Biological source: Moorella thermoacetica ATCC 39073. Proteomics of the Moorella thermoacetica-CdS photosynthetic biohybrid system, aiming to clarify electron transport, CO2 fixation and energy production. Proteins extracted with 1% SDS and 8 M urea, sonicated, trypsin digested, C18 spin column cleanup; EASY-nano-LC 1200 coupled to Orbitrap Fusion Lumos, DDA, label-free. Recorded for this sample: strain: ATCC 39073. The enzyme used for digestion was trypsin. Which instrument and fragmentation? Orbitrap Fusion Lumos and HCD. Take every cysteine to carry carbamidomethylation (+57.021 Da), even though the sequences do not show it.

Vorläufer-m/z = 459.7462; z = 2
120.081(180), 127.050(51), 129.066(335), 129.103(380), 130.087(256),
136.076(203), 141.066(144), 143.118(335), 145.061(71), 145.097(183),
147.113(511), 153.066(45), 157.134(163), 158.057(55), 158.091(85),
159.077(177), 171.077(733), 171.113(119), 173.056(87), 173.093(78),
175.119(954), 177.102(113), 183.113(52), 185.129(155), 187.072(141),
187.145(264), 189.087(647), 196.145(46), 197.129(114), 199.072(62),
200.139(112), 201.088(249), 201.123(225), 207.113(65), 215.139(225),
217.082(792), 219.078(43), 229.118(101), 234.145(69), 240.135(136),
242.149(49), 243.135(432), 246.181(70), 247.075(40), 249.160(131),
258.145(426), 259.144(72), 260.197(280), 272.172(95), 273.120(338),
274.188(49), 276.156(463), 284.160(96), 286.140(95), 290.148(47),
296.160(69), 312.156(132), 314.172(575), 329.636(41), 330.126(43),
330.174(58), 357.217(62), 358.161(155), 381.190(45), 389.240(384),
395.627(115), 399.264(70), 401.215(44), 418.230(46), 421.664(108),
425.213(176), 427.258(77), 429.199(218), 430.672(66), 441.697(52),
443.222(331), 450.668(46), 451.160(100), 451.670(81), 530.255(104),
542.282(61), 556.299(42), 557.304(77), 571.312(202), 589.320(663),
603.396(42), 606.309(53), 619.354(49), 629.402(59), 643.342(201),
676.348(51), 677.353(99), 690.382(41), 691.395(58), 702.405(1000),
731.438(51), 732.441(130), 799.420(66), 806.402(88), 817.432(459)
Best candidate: TDLEALEK
Probability: 90%
Mods: none
Calculated mass: 917.4706 Da
Error: +7.9 ppm
Cleavages seen: 6 of 7
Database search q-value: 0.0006
Protein match: Probable glycine dehydrogenase (decarboxylating) subunit 1 (gcvPA, Q2RH48)
Taxon: Moorella thermoacetica
Order not shown by the fragments: E4-A5
Explained peaks: 129.103 (y1-H2O) | 130.087 (y1-NH3) | 147.113 (y1) | 189.087 (a2) | 199.072 (b2-H2O) | 217.082 (b2) | 258.145 (y2-H2O) | 276.156 (y2) | 296.160 (internal LEA-H2O) | 312.156 (b3-H2O) | 314.172 (internal LEA) | 358.161 (internal DLE) | 389.240 (y3) | 427.258 (internal LEAL) | 429.199 (internal DLEA) | 571.312 (y5-H2O) | 589.320 (y5) | 702.405 (y6) | 799.420 (y7-H2O) | 817.432 (y7)